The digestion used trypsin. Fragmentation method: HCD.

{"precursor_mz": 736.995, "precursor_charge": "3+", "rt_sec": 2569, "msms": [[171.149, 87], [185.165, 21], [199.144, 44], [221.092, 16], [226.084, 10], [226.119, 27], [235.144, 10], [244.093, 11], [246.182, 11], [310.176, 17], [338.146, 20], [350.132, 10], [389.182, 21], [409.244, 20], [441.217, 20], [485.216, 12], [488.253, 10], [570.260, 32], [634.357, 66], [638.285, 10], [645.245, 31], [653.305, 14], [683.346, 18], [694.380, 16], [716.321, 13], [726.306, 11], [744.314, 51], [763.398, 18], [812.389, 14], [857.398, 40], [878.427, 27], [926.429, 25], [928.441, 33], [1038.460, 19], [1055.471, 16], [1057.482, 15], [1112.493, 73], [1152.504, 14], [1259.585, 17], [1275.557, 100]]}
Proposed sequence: EAHFC(cam)VLAENC(cam)DEPQYVK (99%)
Modifications: carbamidomethylation on C5 and carbamidomethylation on C11; Intensity explained: 42%; Bonds covered: 13 of 17; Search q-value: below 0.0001; Observed mass: 2207.963 Da; Residues whose order the peaks leave open: E1-H3, P14-Q15, V17-K18
Marked peaks:
mz,ion
246.182,y2
338.146,b3
389.182,PQY internal
409.244,y3
485.216,b4
488.253,PQYV internal
634.357,y5
645.245,b5
716.321,a6
726.306,b6-H2O
744.314,b6
763.398,y6
857.398,b7
878.427,y7
928.441,b8
1038.460,y8
1057.482,b9
1152.504,y9